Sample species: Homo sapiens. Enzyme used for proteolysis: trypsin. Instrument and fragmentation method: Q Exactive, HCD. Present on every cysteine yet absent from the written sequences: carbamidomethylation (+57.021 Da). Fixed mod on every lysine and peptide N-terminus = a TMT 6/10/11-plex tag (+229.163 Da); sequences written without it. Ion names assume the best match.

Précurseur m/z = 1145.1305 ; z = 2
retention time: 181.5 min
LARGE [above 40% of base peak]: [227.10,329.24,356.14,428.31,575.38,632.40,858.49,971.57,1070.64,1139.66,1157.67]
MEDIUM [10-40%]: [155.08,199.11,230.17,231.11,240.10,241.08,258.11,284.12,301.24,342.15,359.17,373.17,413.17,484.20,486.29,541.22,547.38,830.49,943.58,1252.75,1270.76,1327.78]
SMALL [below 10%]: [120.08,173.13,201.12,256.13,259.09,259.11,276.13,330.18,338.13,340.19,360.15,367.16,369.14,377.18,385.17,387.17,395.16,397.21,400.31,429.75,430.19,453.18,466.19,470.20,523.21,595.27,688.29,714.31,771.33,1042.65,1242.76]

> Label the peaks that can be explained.
b1 (329.24); b2 (428.31); b3 (575.38); b4 (632.40); b6 (858.49); b7 (971.57); b8 (1070.64); b9 (1157.67); b10 (1270.76); b11 (1327.78); b9-H2O (1139.66); b10-H2O (1252.75); a1 (301.24); a2 (400.31); a3 (547.38); a6 (830.49); a7 (943.58); a8 (1042.65); a10 (1242.76); internal-GP (155.08); internal-SL-CO (173.13); internal-PE-CO (199.11); internal-SL (201.12); internal-PE (227.10); internal-EQ-H2O (240.10); internal-EE-H2O (241.08); internal-EQ (258.11); internal-EE (259.09); internal-QF (276.13); internal-GPE (284.12); internal-PEE-H2O (338.13); internal-PEL (340.19); internal-PEE (356.14); internal-QFT-H2O (359.17); internal-QFT (377.18); internal-GPEL (397.21); internal-GPEE (413.17); internal-PEEQ (484.20); imm. F (120.08); intact tag (230.17)

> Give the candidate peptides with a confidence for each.
VVFGPELVSLGPEEQFTVL - firm

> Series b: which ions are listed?
b1, b2, b3, b4, b6, b7, b8, b9, b10 and b11.

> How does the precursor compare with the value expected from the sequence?
Compared with the calculated m/z (1145.1326), the error amounts to -1.9 ppm.

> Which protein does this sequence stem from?
Major vault protein (MVP, Q14764), residues 480 to 498.

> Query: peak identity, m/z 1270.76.
Ion b10 is the peak at m/z 1270.76: the first 10 residues (VVFGPELVSL), charge 1+.